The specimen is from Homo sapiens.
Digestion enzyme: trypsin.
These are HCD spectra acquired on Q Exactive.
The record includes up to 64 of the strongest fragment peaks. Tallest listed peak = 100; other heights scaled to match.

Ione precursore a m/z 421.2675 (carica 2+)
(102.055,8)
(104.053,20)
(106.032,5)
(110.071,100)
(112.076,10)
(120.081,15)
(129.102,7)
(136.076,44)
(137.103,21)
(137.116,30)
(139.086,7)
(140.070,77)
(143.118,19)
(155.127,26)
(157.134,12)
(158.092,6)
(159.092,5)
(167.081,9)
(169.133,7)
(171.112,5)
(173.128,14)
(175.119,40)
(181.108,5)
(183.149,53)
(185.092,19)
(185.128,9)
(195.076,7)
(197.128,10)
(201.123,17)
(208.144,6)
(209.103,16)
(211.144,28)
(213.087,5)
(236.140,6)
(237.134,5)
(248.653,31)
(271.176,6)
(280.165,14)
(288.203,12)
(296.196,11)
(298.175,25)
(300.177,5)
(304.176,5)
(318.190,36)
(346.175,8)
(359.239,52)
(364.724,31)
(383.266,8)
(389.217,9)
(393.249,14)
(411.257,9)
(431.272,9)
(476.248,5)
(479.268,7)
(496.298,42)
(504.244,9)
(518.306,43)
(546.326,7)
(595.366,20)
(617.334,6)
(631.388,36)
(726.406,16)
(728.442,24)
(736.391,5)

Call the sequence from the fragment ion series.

The precursor at m/z 421.2675 with charge 2+ has a neutral mass of 840.520 Da.

Take water plus a proton (19.018) as the start and read the y series from the C-terminus:
y1 155.127: +136.109 = K(+8.01)
y2 318.190: +163.063 = Y
y3 431.272: +113.082 = L/I
y4 518.306: +87.034 = S
y5 631.388: +113.082 = L/I
y6 728.442: +97.054 = P
Last y -> MH+ (whole peptide): 113.09 = L/I

With a proton (1.007) as the starting point, the b ladder from the N-terminus reads:
b2 211.144: +210.137 = tentatively L/I + P, order unknown
b4 411.257: +200.113 = tentatively L/I + S, or T + V, order unknown
From the final b ion to the full peptide (MH+, water subtracted): 412.26 = residues not identified by this step

The matched peptide reads LPLSLYK(+8) and has a calculated mass of 840.520 Da. The mass differences alone cannot distinguish L from I.

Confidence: 99%
Assignments: 136.076 immonium Y, 137.116 y1-H2O, 155.127 y1, 183.149 a2, 211.144 b2, 280.165 int. PLS-H2O, 298.175 int. PLS, 300.177 y2-H2O, 318.190 y2, 364.724 y6++, 383.266 a4, 393.249 b4-H2O, 411.257 b4, 431.272 y3, 518.306 y4, 631.388 y5, 728.442 y6